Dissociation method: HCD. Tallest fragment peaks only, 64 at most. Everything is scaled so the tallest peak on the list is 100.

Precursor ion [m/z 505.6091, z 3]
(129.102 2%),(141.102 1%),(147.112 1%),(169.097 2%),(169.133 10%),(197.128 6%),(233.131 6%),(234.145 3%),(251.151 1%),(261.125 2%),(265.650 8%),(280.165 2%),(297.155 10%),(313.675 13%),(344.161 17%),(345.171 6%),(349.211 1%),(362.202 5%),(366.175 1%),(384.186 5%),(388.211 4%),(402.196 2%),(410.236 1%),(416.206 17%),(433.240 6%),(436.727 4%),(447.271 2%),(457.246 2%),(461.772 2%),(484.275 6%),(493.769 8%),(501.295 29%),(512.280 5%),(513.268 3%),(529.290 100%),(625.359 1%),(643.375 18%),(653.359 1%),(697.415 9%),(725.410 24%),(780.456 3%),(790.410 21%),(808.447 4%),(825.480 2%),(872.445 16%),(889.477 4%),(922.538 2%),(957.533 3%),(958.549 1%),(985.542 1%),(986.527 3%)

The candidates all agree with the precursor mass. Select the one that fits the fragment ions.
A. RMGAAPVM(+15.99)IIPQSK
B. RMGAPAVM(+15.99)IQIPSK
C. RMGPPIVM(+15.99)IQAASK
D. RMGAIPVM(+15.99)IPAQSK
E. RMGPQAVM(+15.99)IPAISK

The answer is D.

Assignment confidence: 0.99
Fragment assignments: 129.102 is y1-H2O, 141.102 is internal PA-CO, 147.112 is y1, 169.097 is internal PA, 169.133 is internal PV-CO, 197.128 is internal PV, 233.131 is internal M(+15.99)I-CO, 234.145 is y2, 261.125 is internal M(+15.99)I, 265.650 is y5^2, 297.155 is internal PAQ, 313.675 is b6^2, 344.161 is internal PVM(+15.99), 345.171 is b3, 362.202 is y3, 384.186 is internal PAQS, 388.211 is a4, 410.236 is internal IPAQ, 416.206 is b4, 433.240 is y4, 436.727 is b8^2, 457.246 is internal IPVM(+15.99), 461.772 is y9-CH4SO^2, 484.275 is prec-CH4SO^3, 493.769 is y9^2, 501.295 is a5, 512.280 is y5-H2O, 513.268 is y5-NH3, 529.290 is b5, 625.359 is y6-H2O, 643.375 is y6, 697.415 is a7, 725.410 is b7, 790.410 is y7, 808.447 is b8-CH4SO, 825.480 is y8-CH4SO, 872.445 is b8, 889.477 is y8, 922.538 is y9-CH4SO, 986.527 is y9